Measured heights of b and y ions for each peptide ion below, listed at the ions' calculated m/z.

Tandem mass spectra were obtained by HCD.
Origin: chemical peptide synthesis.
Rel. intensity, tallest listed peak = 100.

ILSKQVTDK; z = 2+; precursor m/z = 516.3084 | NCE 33
picco 805.441 int. 100 <y7>
picco 459.766 int. 37 <y8++>
picco 918.525 int. 30 <y8>
picco 147.113 int. 29 <y1>
picco 403.224 int. 22 <y7++>
picco 227.175 int. 21 <b2>
picco 590.314 int. 17 <y5>
picco 462.256 int. 12 <y4>
picco 718.409 int. 12 <y6>
picco 262.140 int. 11 <y2>
picco 363.187 int. 9 <y3>
picco 443.256 int. 6 <b8++>
picco 314.207 int. 3 <b3>

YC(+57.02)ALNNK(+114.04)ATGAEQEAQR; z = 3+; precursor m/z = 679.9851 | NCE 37
picco 989.465 int. 100 <y9>
picco 888.417 int. 85 <y8>
picco 1060.502 int. 80 <y10>
picco 760.358 int. 39 <y6>
picco 631.316 int. 38 <y5>
picco 324.101 int. 33 <b2>
picco 395.138 int. 31 <b3>
picco 374.215 int. 29 <y3>
picco 831.396 int. 25 <y7>
picco 175.119 int. 23 <y1>
picco 503.257 int. 21 <y4>
picco 303.178 int. 10 <y2>
picco 1302.640 int. 8 <y11>
picco 508.222 int. 7 <b4>
picco 736.308 int. 6 <b6>
picco 1416.683 int. 5 <y12>
picco 525.245 int. 4 <b8++>

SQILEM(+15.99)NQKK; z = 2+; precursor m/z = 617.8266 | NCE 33
picco 216.098 int. 100 <b2>
picco 906.471 int. 38 <y7>
picco 1019.555 int. 25 <y8>
picco 329.182 int. 22 <b3>
picco 793.387 int. 22 <y6>
picco 147.113 int. 14 <y1>
picco 510.281 int. 12 <y8++>
picco 664.345 int. 11 <y5>
picco 275.208 int. 5 <y2>
picco 453.739 int. 5 <y7++>
picco 517.309 int. 4 <y4>
picco 442.266 int. 3 <b4>
picco 574.311 int. 3 <y9++>
picco 403.266 int. 2 <y3>
picco 397.197 int. 1 <y6++>
picco 571.309 int. 1 <b5>
picco 1088.541 int. 1 <b9>

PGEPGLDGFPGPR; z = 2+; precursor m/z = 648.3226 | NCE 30
picco 1012.521 int. 100 <y10>
picco 284.124 int. 62 <b3>
picco 506.764 int. 60 <y10++>
picco 155.081 int. 34 <b2>
picco 630.336 int. 31 <y6>
picco 745.363 int. 21 <y7>
picco 426.246 int. 20 <y4>
picco 915.468 int. 16 <y9>
picco 1198.585 int. 15 <y12>
picco 858.447 int. 7 <y8>
picco 666.309 int. 4 <b7>
picco 1141.564 int. 4 <y11>
picco 381.177 int. 3 <b4>
picco 551.282 int. 3 <b6>
picco 573.314 int. 3 <y5>
picco 870.399 int. 3 <b9>
picco 329.193 int. 2 <y3>
picco 438.198 int. 2 <b5>
picco 571.285 int. 2 <y11++>

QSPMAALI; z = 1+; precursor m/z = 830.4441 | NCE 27
picco 615.353 int. 100 <y6>
picco 586.265 int. 73 <b6>
picco 699.349 int. 66 <b7>
picco 515.228 int. 30 <b5>
picco 444.191 int. 12 <b4>
picco 216.098 int. 7 <b2>
picco 245.186 int. 4 <y2>

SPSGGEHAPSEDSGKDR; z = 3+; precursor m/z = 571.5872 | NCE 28
picco 764.835 int. 100 <y15++>
picco 495.728 int. 51 <y9++>
picco 721.319 int. 36 <y14++>
picco 185.092 int. 25 <b2>
picco 990.449 int. 24 <y9>
picco 723.306 int. 15 <b8>
picco 531.247 int. 14 <y10++>
picco 281.651 int. 9 <y5++>
picco 562.294 int. 9 <y5>
picco 599.776 int. 9 <y11++>
picco 677.321 int. 9 <y6>
picco 692.808 int. 9 <y13++>
picco 326.638 int. 8 <b7++>
picco 362.156 int. 8 <b8++>
picco 175.119 int. 7 <y1>
picco 652.269 int. 7 <b7>
picco 769.821 int. 7 <b16++>
picco 339.164 int. 6 <y6++>
picco 813.361 int. 6 <y16++>
picco 893.396 int. 6 <y8>
picco 272.124 int. 5 <b3>
picco 475.262 int. 5 <y4>
picco 576.234 int. 5 <b12++>
picco 806.364 int. 4 <y7>
picco 515.210 int. 3 <b6>
picco 518.720 int. 3 <b11++>
picco 664.297 int. 3 <y12++>
picco 1061.486 int. 3 <y10>
picco 403.686 int. 2 <y7++>
picco 712.308 int. 2 <b15++>
picco 1151.460 int. 2 <b12>
picco 329.146 int. 1 <b4>
picco 454.199 int. 1 <b10++>
picco 619.750 int. 1 <b13++>
picco 1036.433 int. 1 <b11>

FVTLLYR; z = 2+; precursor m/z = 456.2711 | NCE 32
picco 665.398 int. 100 <y5>
picco 451.266 int. 16 <y3>
picco 564.350 int. 14 <y4>
picco 247.144 int. 13 <b2>
picco 175.119 int. 11 <y1>
picco 764.466 int. 9 <y6>
picco 338.182 int. 6 <y2>
picco 348.192 int. 3 <b3>